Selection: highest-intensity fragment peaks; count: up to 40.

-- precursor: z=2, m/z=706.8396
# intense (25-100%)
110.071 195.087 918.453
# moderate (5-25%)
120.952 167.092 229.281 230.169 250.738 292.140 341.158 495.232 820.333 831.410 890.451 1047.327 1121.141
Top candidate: [TMT6plex]-QGSGSGQSPGHGQ
Match confidence: 70%
Close rivals: another sequence or form [30%]
Observed mass: 1411.665 Da
Annotated peaks:
- immonium H, 110.071
- internal-GH-28, 167.092
- internal-GH, 195.087
- cleaved tag, 230.169
- internal-PGH, 292.140
- y3, 341.158
- y5, 495.232
- b7, 831.410
- a8, 890.451
- b8, 918.453

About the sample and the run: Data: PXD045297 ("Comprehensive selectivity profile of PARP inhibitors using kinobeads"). This sample is of Homo sapiens origin. Experimental condition: material: lysate mix of HEK293, K-562, HepG2 cells and placenta; method: kinobeads pull-down, TMT labelled. Digested with trypsin.